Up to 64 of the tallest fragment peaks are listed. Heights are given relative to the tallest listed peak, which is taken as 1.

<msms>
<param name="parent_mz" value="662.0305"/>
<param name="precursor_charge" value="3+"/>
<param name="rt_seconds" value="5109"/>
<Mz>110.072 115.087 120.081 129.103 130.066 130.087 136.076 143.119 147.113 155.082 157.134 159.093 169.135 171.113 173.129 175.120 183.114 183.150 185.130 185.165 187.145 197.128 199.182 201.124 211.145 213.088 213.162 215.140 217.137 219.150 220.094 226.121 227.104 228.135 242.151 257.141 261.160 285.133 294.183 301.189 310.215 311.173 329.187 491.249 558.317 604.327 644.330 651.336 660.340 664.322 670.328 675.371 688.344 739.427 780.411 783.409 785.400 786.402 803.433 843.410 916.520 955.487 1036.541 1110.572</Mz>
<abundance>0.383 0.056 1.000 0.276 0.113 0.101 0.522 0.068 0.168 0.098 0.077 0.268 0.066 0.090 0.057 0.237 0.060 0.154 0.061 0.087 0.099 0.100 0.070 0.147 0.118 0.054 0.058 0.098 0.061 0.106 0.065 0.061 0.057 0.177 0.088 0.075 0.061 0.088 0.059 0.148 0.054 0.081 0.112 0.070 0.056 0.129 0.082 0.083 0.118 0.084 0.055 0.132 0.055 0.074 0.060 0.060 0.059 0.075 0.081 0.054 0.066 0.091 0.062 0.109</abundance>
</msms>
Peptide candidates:
- IGPEYAGPLGLLQAIADGTK (prob. 0.45)
- IGPEYAGPLGILQALADGTK (prob. 0.45)
These differ only by I and L, which have the same mass.
Precursor neutral mass: 1983.070 Da
Fragment annotation for the leading candidate: y(1)-H2O at 129.10; y(1)-NH3 at 130.09; imm. Y at 136.08; a(2) at 143.12; y(1) at 147.11; b(2) at 171.11; AGP internal at 226.12; y(7)-H2O++ at 329.19; y(5) at 491.25; y(6) at 604.33; b(7)-H2O at 670.33; y(7) at 675.37; y(8)-H2O at 785.40; y(8)-NH3 at 786.40; y(8) at 803.43; y(9) at 916.52; b(10) at 955.49

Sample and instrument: The peptides result from digestion with trypsin. Fragmentation mode: HCD.